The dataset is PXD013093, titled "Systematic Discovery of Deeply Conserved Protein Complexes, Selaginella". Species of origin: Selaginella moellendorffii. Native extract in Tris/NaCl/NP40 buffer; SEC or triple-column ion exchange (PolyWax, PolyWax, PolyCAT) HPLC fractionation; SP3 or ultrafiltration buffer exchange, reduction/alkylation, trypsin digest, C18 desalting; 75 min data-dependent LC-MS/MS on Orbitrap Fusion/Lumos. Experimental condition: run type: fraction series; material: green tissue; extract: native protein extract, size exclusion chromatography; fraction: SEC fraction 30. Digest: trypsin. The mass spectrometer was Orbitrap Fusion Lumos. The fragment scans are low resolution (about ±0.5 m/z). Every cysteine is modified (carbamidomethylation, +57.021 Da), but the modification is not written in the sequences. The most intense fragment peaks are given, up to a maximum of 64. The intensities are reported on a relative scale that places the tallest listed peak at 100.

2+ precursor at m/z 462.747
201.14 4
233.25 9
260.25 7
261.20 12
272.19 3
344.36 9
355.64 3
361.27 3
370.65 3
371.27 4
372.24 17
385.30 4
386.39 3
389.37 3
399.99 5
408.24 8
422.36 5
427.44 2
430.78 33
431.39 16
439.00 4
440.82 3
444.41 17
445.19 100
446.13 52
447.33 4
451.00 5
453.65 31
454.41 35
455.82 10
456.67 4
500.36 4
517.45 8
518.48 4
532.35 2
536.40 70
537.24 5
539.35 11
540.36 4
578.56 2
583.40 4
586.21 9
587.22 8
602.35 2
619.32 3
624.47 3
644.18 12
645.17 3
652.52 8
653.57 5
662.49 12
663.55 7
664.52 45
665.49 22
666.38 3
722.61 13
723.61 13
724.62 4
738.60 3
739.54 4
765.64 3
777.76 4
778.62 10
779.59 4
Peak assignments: 260.25 (y2), 389.37 (y3), 517.45 (y4), 664.52 (y5), 261.20 (b2), 408.24 (b3), 536.40 (b4), 778.62 (b6), 500.36 (y4-NH3), 233.25 (a2), 453.65 (parent-H2O²⁺), 537.24 (b4+i), 779.59 (b6+i)
Suggested sequence: M[Oxidation]LFQEIK
Posterior probability: 99%
Not ruled out: n/a
Monoisotopic mass: 923.4786 Da
Taxon: Selaginella moellendorffii
Observed mass: 923.479 Da
Stretches of unproven order: M1-L2